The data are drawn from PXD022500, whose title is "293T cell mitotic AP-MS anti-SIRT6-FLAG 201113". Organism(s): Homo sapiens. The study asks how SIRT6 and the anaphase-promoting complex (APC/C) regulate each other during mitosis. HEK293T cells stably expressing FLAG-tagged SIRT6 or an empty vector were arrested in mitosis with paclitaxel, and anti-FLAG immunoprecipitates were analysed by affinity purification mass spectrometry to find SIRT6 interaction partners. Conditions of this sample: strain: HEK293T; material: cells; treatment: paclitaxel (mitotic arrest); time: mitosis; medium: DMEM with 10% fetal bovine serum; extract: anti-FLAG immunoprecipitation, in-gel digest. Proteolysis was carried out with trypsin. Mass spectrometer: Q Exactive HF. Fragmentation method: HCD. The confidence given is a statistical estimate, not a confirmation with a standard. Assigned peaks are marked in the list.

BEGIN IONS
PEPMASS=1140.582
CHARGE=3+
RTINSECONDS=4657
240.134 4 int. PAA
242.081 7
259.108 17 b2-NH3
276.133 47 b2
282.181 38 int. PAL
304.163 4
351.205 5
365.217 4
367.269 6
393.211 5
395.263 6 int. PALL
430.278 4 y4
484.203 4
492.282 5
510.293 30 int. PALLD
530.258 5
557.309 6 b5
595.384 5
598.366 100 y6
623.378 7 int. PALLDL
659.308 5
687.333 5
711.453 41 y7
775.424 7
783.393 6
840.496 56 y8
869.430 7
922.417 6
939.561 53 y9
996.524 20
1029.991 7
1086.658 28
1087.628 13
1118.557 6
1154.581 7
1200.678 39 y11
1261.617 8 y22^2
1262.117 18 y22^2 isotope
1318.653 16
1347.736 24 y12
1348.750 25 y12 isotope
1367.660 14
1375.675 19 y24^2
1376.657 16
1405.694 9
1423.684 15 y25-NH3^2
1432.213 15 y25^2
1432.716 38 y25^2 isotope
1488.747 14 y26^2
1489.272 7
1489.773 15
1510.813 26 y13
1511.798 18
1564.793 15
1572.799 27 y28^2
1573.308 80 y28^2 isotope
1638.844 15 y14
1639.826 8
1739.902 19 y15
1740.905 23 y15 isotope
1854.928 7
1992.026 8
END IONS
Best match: FQPALLDLSTVEDHNTQYFNFVELPAAALR
Estimated probability: 0.99
Also possible: none
Mods: none
Monoisotopic mass: 3418.7198 Da
Bonds covered: 15 of 29
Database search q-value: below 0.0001
Protein match: Protein O-linked-mannose beta-1,4-N-acetylglucosaminyltransferase 2 (POMGNT2, Q8NAT1)
Protein's organism: Homo sapiens
Observed mass: 3418.724 Da
Stretches of unproven order: F1-Q2, P3-A4, D7-L8, S9-N15, N20-F21, P25-A26, A27-R30